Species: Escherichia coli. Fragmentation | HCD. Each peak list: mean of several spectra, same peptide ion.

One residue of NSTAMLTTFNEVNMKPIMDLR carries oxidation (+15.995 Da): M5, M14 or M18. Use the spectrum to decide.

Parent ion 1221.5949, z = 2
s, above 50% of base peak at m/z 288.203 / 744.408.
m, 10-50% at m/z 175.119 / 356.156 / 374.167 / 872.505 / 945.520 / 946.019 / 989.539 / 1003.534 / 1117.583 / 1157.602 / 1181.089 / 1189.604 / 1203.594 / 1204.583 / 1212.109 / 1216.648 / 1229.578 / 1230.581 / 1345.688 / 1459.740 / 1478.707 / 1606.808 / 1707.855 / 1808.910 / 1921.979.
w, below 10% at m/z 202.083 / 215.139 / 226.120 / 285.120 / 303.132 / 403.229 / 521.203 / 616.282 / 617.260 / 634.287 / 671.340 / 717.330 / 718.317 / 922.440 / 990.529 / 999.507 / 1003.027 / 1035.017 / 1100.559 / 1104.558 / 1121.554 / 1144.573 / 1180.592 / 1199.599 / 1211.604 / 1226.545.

Take y12 at 1459.740, y14 at 1707.855 and y15 at 1808.910: this evidence fits M5 and not M14. The fragment evidence, y6 at 744.408, y12 at 1459.740 and y15 at 1808.910, agrees with M5 but not with M18. Site = M5; peptide = NSTAM[Oxidation]LTTFNEVNMKPIMDLR.

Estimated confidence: 0.99
Peak labels: 744.408 -> y6 | 288.203 -> y2 | 1189.604 -> prec-CH4SO^2 | 1459.740 -> y12 | 1808.910 -> y15 | 1707.855 -> y14 | 175.119 -> y1 | 1117.583 -> y9 | 1606.808 -> y13 | 872.505 -> y7 | 356.156 -> b4-H2O | 1216.648 -> y10 | 1003.534 -> y8 | 1345.688 -> y11 | 1921.979 -> y16 | 374.167 -> b4 | 285.120 -> b3-H2O | 403.229 -> y3 | 521.203 -> b5 | 617.260 -> b6-NH3 | 202.083 -> b2 | 1035.017 -> y17^2 | 1100.559 -> y9-NH3 | 634.287 -> b6 | 1226.545 -> b11 | 1003.027 -> y17-CH4SO^2 | 717.330 -> b7-H2O | 215.139 -> internal-LT | 671.340 -> b7-CH4SO | 616.282 -> b6-H2O | 303.132 -> b3